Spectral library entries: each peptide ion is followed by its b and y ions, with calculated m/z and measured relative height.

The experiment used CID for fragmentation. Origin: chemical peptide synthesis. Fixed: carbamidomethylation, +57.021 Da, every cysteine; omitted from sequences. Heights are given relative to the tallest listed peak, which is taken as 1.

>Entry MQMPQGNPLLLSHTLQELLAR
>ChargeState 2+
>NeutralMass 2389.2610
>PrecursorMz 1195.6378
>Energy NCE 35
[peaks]
472.324 [0.04] [y_4]
601.367 [0.03] [y_5]
673.280 [0.02] [b_6]
729.425 [0.07] [y_6]
753.954 [0.02] [y_13 2+]
787.323 [0.05] [b_7]
802.480 [0.05] [y_14 2+]
842.509 [0.09] [y_7]
859.502 [0.02] [y_15 2+]
888.012 [0.08] [y_16 2+]
943.557 [0.20] [y_8]
952.042 [0.02] [y_17 2+]
997.459 [0.04] [b_9]
1000.568 [1.00] [y_18 2+]
1066.088 [0.38] [y_19 2+]
1080.616 [0.25] [y_9]
1110.543 [0.07] [b_10]
1167.648 [0.64] [y_10]
1223.628 [0.04] [b_11]
1280.732 [0.46] [y_11]
1310.660 [0.02] [b_12]
1393.816 [0.23] [y_12]
1447.719 [0.05] [b_13]
1506.900 [0.04] [y_13]
1548.766 [0.03] [b_14]
1603.953 [0.62] [y_14]
1661.850 [0.02] [b_15]
1717.996 [0.05] [y_15]
1775.017 [0.07] [y_16]
1789.909 [0.02] [b_16]
1903.076 [0.01] [y_17]
1918.951 [0.03] [b_17]

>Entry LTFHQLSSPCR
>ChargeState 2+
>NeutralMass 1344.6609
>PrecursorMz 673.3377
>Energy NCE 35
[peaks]
215.139 [0.01] [b_2]
335.150 [0.04] [y_2]
360.179 [0.02] [y_6 2+]
362.207 [0.01] [b_3]
370.708 [0.02] [b_6 2+]
414.224 [0.07] [b_7 2+]
424.208 [0.01] [y_7 2+]
432.202 [0.44] [y_3]
492.738 [0.82] [y_8 2+]
499.266 [0.28] [b_4]
519.234 [0.50] [y_4]
566.272 [0.79] [y_9 2+]
586.282 [0.03] [b_10 2+]
606.266 [0.90] [y_5]
616.796 [0.24] [y_10 2+]
627.325 [0.49] [b_5]
719.350 [0.89] [y_6]
740.409 [0.38] [b_6]
827.441 [0.22] [b_7]
847.409 [1.00] [y_7]
914.473 [0.19] [b_8]
984.468 [0.26] [y_8]
1131.536 [0.09] [y_9]
1171.556 [0.04] [b_10]

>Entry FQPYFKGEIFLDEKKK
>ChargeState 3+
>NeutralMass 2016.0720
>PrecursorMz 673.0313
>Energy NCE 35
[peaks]
276.134 [0.07] [b_2]
575.329 [0.02] [y_9 2+]
741.422 [0.01] [y_12 2+]
807.896 [0.01] [b_13 2+]
822.953 [0.01] [y_13 2+]
871.480 [1.00] [y_14 2+]
935.991 [0.03] [b_15 2+]

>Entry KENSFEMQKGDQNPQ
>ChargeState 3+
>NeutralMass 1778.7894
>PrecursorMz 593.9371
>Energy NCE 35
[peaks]
244.129 [0.16] [y_2]
358.172 [0.03] [y_3]
561.766 [0.07] [b_9 2+]
647.790 [0.02] [b_11 2+]
658.279 [0.01] [y_6]
711.820 [0.13] [b_12 2+]
735.331 [0.02] [b_6]
768.841 [1.00] [b_13 2+]
817.367 [0.06] [b_14 2+]
994.430 [0.02] [b_8]

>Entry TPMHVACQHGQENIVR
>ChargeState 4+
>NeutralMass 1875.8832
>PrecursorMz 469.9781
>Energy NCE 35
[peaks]
175.119 [0.02] [y_1]
199.108 [0.02] [b_2]
274.187 [0.16] [y_2]
283.641 [0.03] [b_5 2+]
319.160 [0.03] [b_6 2+]
354.825 [0.02] [b_9 3+]
373.832 [0.02] [b_10 3+]
387.271 [0.08] [y_3]
399.175 [0.02] [b_7 2+]
408.222 [0.02] [y_7 2+]
414.200 [0.01] [y_10 3+]
416.518 [0.07] [b_11 3+]
437.879 [0.02] [y_11 3+]
459.533 [0.07] [b_12 3+]
476.752 [0.02] [y_8 2+]
497.547 [0.13] [b_13 3+]
501.314 [0.06] [y_4]
516.588 [0.07] [y_13 3+]
531.734 [0.03] [b_9 2+]
535.242 [0.02] [b_14 3+]
560.245 [0.37] [b_10 2+]
566.276 [0.02] [b_5]
592.619 [1.00] [y_15 3+]
620.796 [0.17] [y_10 2+]
624.274 [0.05] [b_11 2+]
630.357 [0.03] [y_5]
656.315 [0.16] [y_11 2+]
688.795 [0.08] [b_12 2+]
705.849 [0.06] [y_12 2+]
745.817 [0.20] [b_13 2+]
774.378 [0.03] [y_13 2+]
802.359 [0.01] [b_14 2+]

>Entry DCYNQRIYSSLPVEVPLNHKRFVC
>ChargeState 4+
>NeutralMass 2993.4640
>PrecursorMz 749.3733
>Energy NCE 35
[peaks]
475.711 [0.01] [b_7 2+]
557.243 [0.02] [b_8 2+]
585.814 [0.02] [y_9 2+]
600.759 [0.02] [b_9 2+]
628.005 [0.01] [y_16 3+]
635.348 [0.05] [y_10 2+]
644.275 [0.05] [b_10 2+]
682.359 [0.03] [y_17 3+]
699.869 [0.02] [y_11 2+]
700.817 [0.20] [b_11 2+]
709.381 [0.02] [y_5]
797.930 [1.00] [y_13 2+]
798.877 [0.26] [b_13 2+]
852.788 [0.02] [y_21 3+]
854.472 [0.01] [y_14 2+]
897.988 [0.02] [y_15 2+]
907.143 [0.05] [y_22 3+]
941.504 [0.04] [y_16 2+]
1023.035 [0.03] [y_17 2+]
1400.626 [0.02] [b_11]

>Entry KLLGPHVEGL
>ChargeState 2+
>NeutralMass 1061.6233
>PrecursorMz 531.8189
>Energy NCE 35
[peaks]
189.123 [0.04] [y_2]
242.186 [0.08] [b_2]
318.166 [0.07] [y_3]
323.705 [0.10] [b_6 2+]
355.270 [0.19] [b_3]
373.240 [0.12] [b_7 2+]
411.229 [0.01] [y_8 2+]
412.292 [0.10] [b_4]
417.234 [0.09] [y_4]
437.761 [1.00] [b_8 2+]
466.272 [0.63] [b_9 2+]
467.771 [0.02] [y_9 2+]
509.345 [0.08] [b_5]
554.293 [0.07] [y_5]
646.404 [0.29] [b_6]
651.346 [0.19] [y_6]
708.367 [0.57] [y_7]
745.472 [0.57] [b_7]
821.452 [0.60] [y_8]
874.515 [0.15] [b_8]
931.536 [0.04] [b_9]
934.536 [0.38] [y_9]

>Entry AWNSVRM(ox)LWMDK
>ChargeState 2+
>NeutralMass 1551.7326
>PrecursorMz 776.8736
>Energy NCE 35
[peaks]
258.124 [0.18] [b_2]
262.140 [0.38] [y_2]
357.688 [0.06] [b_6 2+]
372.167 [0.09] [b_3]
393.180 [0.59] [y_3]
420.193 [0.06] [y_6 2+]
431.205 [0.03] [b_7 2+]
459.199 [0.06] [b_4]
487.747 [0.06] [b_8 2+]
498.244 [0.15] [y_7 2+]
547.778 [0.06] [y_8 2+]
558.267 [0.09] [b_5]
579.260 [0.59] [y_4]
580.787 [0.29] [b_9 2+]
591.294 [0.18] [y_9 2+]
646.307 [0.47] [b_10 2+]
648.315 [0.53] [y_10 2+]
692.344 [0.35] [y_5]
703.821 [0.41] [b_11 2+]
714.368 [0.44] [b_6]
741.355 [0.44] [y_11 2+]
839.379 [0.09] [y_6]
861.404 [0.18] [b_7]
974.488 [0.79] [b_8]
995.480 [0.24] [y_7]
1094.549 [0.06] [y_8]
1160.567 [0.94] [b_9]
1181.581 [0.18] [y_9]
1291.607 [0.65] [b_10]
1295.624 [0.12] [y_10]
1406.634 [1.00] [b_11]